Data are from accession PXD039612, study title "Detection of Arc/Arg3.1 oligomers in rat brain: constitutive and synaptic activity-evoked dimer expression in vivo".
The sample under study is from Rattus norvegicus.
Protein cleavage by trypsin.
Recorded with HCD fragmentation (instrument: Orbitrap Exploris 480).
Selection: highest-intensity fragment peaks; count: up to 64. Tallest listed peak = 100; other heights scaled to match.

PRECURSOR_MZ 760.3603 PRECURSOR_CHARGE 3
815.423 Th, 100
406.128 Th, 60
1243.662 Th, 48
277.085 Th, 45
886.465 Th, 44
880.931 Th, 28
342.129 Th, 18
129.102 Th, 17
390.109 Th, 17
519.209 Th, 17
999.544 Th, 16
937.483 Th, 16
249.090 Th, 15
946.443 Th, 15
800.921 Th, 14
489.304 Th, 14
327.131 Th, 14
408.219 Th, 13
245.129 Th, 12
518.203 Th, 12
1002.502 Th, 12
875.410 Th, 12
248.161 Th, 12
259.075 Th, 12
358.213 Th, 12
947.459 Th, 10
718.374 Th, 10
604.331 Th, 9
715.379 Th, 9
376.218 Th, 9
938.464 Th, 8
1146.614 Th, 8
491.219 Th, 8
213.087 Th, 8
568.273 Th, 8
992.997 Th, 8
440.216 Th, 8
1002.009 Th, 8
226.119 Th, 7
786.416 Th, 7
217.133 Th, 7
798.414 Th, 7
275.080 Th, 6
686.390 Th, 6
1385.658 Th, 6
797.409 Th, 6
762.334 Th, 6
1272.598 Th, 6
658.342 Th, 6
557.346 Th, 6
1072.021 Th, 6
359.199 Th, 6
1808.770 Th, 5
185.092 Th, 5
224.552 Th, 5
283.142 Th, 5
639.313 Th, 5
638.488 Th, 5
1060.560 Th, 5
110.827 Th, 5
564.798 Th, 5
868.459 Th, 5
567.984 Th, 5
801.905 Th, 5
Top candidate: M[+15.9949]EEIC[+57.0215]GGDKPFLAPNDLQTK
Match probability: 0.99
Mods: oxidation on M1 and carbamidomethylation on C5 | Formula: C97H155N25O34S2 | Precursor mass error: -0.8 ppm | Taxon: Rattus norvegicus
Fragment ions: [(129.102, "y1-H2O"), (213.087, "b2-CH4SO"), (217.133, "internal PF-CO"), (245.129, "internal PF"), (248.161, "y2"), (249.090, "a2"), (259.075, "b2-H2O"), (275.080, "internal C[+57.0215]GG"), (277.085, "b2"), (283.142, "internal APN"), (327.131, "internal PND"), (342.129, "b3-CH4SO"), (358.213, "y3-H2O"), (359.199, "y3-NH3"), (376.218, "y3"), (390.109, "internal C[+57.0215]GGD"), (406.128, "b3"), (408.219, "y7^2"), (440.216, "internal PNDL"), (489.304, "y4"), (491.219, "a4"), (519.209, "b4"), (564.798, "y10-H2O^2"), (568.273, "internal PNDLQ"), (604.331, "y5"), (686.390, "y12^2"), (718.374, "y6"), (797.409, "y7-H2O"), (798.414, "y7-NH3"), (800.921, "y15^2"), (815.423, "y7"), (868.459, "y8-H2O"), (880.931, "y16^2"), (886.465, "y8"), (937.483, "y17^2"), (992.997, "y18-H2O^2"), (999.544, "y9"), (1002.009, "y18^2"), (1002.502, "y18^2 isotope"), (1146.614, "y10"), (1243.662, "y11")]